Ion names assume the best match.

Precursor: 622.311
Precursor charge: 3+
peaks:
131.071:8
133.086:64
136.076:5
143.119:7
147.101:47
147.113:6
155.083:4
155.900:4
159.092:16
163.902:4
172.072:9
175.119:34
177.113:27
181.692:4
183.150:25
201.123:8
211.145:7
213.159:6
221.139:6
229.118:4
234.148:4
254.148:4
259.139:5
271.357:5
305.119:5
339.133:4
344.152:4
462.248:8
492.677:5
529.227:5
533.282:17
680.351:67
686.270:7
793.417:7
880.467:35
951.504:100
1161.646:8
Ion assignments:
mz,ion
951.504,y8
680.351,y5
880.467,y7
175.119,y1
183.150,internal PI-CO
533.282,y4
159.092,Imm-W
172.072,b2
1161.646,y10
462.248,y3
201.123,internal SI
686.270,b7-H2O
211.145,internal PI
259.139,y2-NH3
Possible peptides:
- GNETSTNPIASIFAWTR (prob. 0.99)
Modified residues: none | Chemical formula: C82H125N23O27 | Calculated monoisotopic mass: 1863.9115 Da | Cleavages seen: 8 of 16 | Protein match: Isocitrate dehydrogenase [NADP] (BJF96_g7104, A0A2J8E5U6) | Protein positions: 379-395 | Species: Verticillium dahliae | Order not shown by the fragments: G1-N2, E3-N7, P8-I9, S11-I12, W15-T16

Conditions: organism=Verticillium dahliae JR2. Recorded for this sample: strain: JR2; material: mycelium; medium: potato dextrose medium; time: 72 h growth; extract: GFP-Trap affinity pull-down. Proteolysis was carried out with trypsin. Spectra were acquired on Q Exactive HF. Note that fragments of known charge are reported as if singly charged.